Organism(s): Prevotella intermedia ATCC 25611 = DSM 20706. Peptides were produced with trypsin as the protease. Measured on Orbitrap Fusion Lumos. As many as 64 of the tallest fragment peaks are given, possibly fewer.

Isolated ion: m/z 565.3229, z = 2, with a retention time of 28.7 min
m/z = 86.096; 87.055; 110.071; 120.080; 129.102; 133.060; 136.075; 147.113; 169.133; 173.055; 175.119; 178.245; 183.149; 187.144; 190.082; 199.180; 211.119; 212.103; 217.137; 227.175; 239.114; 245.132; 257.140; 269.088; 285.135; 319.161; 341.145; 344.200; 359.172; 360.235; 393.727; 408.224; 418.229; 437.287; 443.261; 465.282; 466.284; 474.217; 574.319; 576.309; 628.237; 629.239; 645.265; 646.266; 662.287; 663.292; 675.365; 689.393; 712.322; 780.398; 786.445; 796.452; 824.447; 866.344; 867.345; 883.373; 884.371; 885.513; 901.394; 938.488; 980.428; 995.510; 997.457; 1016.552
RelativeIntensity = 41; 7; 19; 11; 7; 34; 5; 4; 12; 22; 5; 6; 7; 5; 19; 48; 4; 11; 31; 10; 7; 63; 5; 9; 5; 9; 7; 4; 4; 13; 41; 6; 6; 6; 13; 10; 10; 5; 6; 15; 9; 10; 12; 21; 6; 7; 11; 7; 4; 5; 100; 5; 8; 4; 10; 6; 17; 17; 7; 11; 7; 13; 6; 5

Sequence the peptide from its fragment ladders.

Taking the precursor at m/z 565.3229 with its charge of 2+, we get a neutral mass of 1128.631 Da.

With water plus a proton (19.018) as the starting point, the y ladder from the C-terminus reads:
y1 175.119: +156.101 = R
y3 360.235: +185.116 = maybe G + K; order not shown
y5 576.309: +216.074 = maybe D + T, or E + S; order not shown
y6 689.393: +113.084 = L/I
y7 786.445: +97.052 = P
y8 885.513: +99.068 = V
y9 1016.552: +131.039 = M
Step from the final y ion to the whole peptide (MH+): 113.09 = L/I

From the N-terminus, the b series, with one proton (1.007) as its origin:
b2 245.132: +244.125 = maybe F + P, or L/I + M; order not shown
b3 344.200: +99.068 = V

From these steps alone: LMVPL<gap 216.074><gap 185.116>R. Leu and Ile weigh the same, so both are written L.

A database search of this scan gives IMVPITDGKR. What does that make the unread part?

The gap of 216.074 is TD, calculated 216.075.
The gap of 185.116 is GK, calculated 185.116.
The whole peptide comes to 1128.633 Da, against 1128.631 measured.

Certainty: 0.99
Fragment annotation: {"86.10": "immonium L/I", "173.06": "int DG", "175.12": "y1", "217.14": "a2", "245.13": "b2", "344.20": "b3", "360.24": "y3", "393.73": "y7^2", "443.26": "y8^2", "576.31": "y5", "689.39": "y6", "786.45": "y7", "885.51": "y8", "1016.55": "y9"}